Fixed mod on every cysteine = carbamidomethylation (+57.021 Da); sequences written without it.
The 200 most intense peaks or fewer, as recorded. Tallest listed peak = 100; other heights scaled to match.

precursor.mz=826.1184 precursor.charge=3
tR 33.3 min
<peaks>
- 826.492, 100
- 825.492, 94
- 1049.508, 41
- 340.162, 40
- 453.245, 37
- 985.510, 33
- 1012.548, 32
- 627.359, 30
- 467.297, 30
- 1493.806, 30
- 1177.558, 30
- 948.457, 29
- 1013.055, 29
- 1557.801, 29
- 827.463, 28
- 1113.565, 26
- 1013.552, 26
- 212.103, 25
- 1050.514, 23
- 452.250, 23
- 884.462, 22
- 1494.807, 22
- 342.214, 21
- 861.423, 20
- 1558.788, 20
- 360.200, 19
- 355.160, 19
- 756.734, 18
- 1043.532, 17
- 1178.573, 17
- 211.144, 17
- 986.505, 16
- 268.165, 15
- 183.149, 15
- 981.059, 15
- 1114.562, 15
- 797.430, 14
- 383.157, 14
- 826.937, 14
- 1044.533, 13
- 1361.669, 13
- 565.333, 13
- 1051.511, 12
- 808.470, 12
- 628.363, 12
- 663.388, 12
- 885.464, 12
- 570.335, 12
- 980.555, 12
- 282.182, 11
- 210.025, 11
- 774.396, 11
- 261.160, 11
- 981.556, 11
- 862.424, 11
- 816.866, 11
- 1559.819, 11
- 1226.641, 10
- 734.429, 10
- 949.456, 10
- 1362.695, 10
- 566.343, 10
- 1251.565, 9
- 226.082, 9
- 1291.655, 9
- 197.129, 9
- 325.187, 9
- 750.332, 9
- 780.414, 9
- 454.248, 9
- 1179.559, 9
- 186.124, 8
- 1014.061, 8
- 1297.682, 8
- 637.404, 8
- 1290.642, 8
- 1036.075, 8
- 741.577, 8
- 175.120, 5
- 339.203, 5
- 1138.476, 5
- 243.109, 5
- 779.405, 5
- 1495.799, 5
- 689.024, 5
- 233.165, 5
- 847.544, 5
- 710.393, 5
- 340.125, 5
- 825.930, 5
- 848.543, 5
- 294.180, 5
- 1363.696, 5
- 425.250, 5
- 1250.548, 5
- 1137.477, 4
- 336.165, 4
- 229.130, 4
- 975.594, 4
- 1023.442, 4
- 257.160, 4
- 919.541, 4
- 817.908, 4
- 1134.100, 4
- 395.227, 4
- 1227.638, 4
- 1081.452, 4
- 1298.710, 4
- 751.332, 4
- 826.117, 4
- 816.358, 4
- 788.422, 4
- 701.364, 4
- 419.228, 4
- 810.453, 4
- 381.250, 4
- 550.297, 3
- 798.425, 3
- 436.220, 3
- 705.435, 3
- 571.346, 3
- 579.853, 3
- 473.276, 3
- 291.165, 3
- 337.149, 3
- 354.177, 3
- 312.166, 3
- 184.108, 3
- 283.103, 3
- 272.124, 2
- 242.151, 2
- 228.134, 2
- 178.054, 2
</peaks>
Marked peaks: {"175.120": "y1", "360.200": "y4", "473.276": "y5", "570.335": "y6", "627.359": "y7", "774.396": "y8", "861.423": "y9", "948.457": "y10", "1049.508": "y11", "1177.558": "y12", "1290.642": "y13", "1361.669": "y14", "1557.801": "y16", "779.405": "y16^2", "1012.548": "y21^2", "788.422": "y24^3", "211.144": "b2", "325.187": "b3", "453.245": "b4", "550.297": "b5", "663.388": "b6", "734.429": "b7", "919.541": "b9", "808.470": "b16^2", "229.130": "y2-NH3", "710.393": "y8-CH4SO", "797.430": "y9-CH4SO", "884.462": "y10-CH4SO", "985.510": "y11-CH4SO", "1113.565": "y12-CH4SO", "1226.641": "y13-CH4SO", "1297.682": "y14-CH4SO", "1493.806": "y16-CH4SO", "980.555": "y21-CH4SO^2", "436.220": "b4-NH3", "183.149": "a2", "425.250": "a4", "826.117": "prec^3", "228.134": "int(IGG)", "242.151": "int(LAG)", "257.160": "int(AGK)", "268.165": "int(PVA)", "282.182": "int(PLA)", "339.203": "int(QPL)", "340.162": "int(PNQ)", "381.250": "int(PVAI)", "467.297": "int(PLAGK)", "454.248": "b4 isotope", "628.363": "y7 isotope", "862.424": "y9 isotope", "885.464": "y10-CH4SO isotope", "949.456": "y10 isotope", "981.059": "y21-CH4SO^2 isotope", "981.556": "y21-CH4SO^2 2nd isotope", "986.505": "y11-CH4SO isotope", "1013.055": "y21^2 isotope", "1013.552": "y21^2 2nd isotope", "1014.061": "y21^2 3rd isotope", "1050.514": "y11 isotope", "1051.511": "y11 2nd isotope", "1114.562": "y12-CH4SO isotope", "1227.638": "y13-CH4SO isotope", "1291.655": "y13 isotope", "1494.807": "y16-CH4SO isotope", "1495.799": "y16-CH4SO 2nd isotope"}
Candidate: LPNQPLAGKPVAIQTSSM[+15.9949]GPIGGAR
Match confidence: 99%
Modified residues: oxidation on M18; Theoretical neutral mass: 2475.3268 Da; Error: +2.7 ppm; Intensity explained: 57%; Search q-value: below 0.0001; Residues whose order the peaks leave open: G8-K9, P10-V11, G22-A24

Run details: Enzyme used for proteolysis: trypsin. Fragmentation was carried out by HCD, with Q Exactive HF as the instrument.